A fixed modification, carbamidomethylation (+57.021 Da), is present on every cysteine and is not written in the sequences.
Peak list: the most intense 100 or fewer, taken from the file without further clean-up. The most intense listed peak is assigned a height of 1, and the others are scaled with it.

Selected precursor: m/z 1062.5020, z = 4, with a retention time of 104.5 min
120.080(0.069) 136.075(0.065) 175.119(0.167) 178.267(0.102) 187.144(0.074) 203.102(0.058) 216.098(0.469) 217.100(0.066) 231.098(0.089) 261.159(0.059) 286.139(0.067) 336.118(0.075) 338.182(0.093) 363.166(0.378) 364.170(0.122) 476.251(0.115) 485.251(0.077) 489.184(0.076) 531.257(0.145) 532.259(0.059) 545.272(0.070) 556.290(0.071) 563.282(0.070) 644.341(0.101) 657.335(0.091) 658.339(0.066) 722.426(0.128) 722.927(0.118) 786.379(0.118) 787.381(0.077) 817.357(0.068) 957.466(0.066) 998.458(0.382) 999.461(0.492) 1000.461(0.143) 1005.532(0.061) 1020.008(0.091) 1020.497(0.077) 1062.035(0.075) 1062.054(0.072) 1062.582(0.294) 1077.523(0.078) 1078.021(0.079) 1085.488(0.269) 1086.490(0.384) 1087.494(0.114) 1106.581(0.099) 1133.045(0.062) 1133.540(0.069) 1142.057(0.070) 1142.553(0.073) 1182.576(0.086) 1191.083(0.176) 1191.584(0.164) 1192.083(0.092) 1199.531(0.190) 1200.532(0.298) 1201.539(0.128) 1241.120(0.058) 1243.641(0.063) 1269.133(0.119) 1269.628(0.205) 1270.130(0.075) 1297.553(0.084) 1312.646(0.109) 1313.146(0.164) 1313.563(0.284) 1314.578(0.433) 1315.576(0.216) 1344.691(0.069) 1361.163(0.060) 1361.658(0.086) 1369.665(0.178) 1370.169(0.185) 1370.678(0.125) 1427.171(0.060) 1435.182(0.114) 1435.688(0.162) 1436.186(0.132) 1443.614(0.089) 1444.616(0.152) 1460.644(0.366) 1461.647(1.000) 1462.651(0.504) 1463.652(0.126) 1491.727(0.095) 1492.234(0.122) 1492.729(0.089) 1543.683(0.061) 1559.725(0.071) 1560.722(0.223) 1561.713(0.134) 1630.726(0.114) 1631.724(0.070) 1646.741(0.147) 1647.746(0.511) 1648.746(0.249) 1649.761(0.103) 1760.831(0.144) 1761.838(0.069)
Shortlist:
  TEEESQLYGDILMNSGVVQDMHQNLATHTNLSQLSSTR [99%]
Molecular formula: C176H284N52O66S2
Calculated monoisotopic mass: 4245.9907 Da
Precursor mass error: -2.8 ppm
Matched intensity: 26%
Bonds covered: 16 of 37
Precursor neutral mass: 4245.979 Da
Order taken from the database: T1-E2, S5-L7, Y8-I11, G16-V17, V18-Q19, M21-A26, N30-T37
Fragment ions: [(136.075, "imm Y"), (175.119, "y1"), (203.102, "a2"), (231.098, "b2"), (286.139, "internal-GDI"), (336.118, "internal-YGD"), (489.184, "b4"), (817.357, "b7"), (1005.532, "y9"), (1020.008, "y18++"), (1077.523, "y19++"), (1078.021, "y19++ M+1"), (1106.581, "y10"), (1133.045, "y20-NH3++"), (1133.540, "y20-NH3++ M+1"), (1182.576, "y21-NH3++"), (1191.083, "y21++"), (1191.584, "y21++ M+1"), (1192.083, "y21++ M+2"), (1243.641, "y11"), (1269.133, "y23++"), (1269.628, "y23++ M+1"), (1270.130, "y23++ M+2"), (1312.646, "y24++"), (1313.146, "y24++ M+1"), (1344.691, "y12"), (1361.163, "y25-NH3++"), (1361.658, "y25-NH3++ M+1"), (1369.665, "y25++"), (1370.169, "y25++ M+1"), (1370.678, "y25++ M+2"), (1435.182, "y26++"), (1435.688, "y26++ M+1"), (1436.186, "y26++ M+2"), (1491.727, "y27++"), (1492.234, "y27++ M+1"), (1492.729, "y27++ M+2")]

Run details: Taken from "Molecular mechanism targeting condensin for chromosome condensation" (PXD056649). The analysed material came from Saccharomyces cerevisiae. Sample details: material: recombinant full-length Sgo1 with condensin holo-complex; treatment: BS3 crosslinking; extract: gel band, GluC then trypsin digest. Proteins were subjected to digestion with trypsin. Mass spectrometer: Orbitrap Fusion Lumos.